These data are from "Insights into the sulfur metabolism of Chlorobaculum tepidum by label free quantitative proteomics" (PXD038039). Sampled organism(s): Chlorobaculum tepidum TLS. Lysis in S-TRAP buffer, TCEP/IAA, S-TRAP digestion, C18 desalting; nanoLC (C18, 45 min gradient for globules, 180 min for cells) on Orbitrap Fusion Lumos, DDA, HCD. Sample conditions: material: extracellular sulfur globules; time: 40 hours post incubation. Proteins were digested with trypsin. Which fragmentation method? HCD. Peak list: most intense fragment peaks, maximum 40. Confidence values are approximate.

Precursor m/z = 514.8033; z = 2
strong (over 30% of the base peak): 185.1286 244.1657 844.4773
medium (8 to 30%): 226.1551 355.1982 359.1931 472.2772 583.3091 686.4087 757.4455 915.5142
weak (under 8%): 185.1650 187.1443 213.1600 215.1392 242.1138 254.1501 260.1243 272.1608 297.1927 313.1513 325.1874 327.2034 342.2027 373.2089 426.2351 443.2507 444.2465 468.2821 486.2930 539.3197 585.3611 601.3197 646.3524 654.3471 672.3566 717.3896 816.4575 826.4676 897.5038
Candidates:
- LASATILDPK [almost certain]
Modified residues: none
Precursor error: +0.7 ppm
Intensity explained: 83%
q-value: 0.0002
From protein: Transcription elongation factor GreA (greA, Q8KCH5)
Precursor neutral mass: 1027.592 Da
Order taken from the database: P9-K10
Peaks accounted for:
| m/z | ion |
|---|---|
| 244.1657 | y2 +PK |
| 359.1931 | y3 +D |
| 472.2772 | y4 +L |
| 585.3611 | y5 +I |
| 686.4087 | y6 +T |
| 757.4455 | y7 +A |
| 844.4773 | y8 +S |
| 915.5142 | y9 +A |
| 185.1286 | b2 +LA |
| 272.1608 | b3 +S |
| 444.2465 | b5 +AT |
| 226.1551 | y2-H2O |
| 826.4676 | y8-H2O |
| 897.5038 | y9-H2O |
| 254.1501 | b3-H2O |
| 325.1874 | b4-H2O |
| 426.2351 | b5-H2O |
| 539.3197 | b6-H2O |
| 187.1443 | internal TI-CO |
| 215.1392 | internal TI |
| 242.1138 | internal SAT-H2O |
| 260.1243 | internal SAT |
| 342.2027 | internal ILD |
| 373.2089 | internal SATI |
| 443.2507 | internal TILD |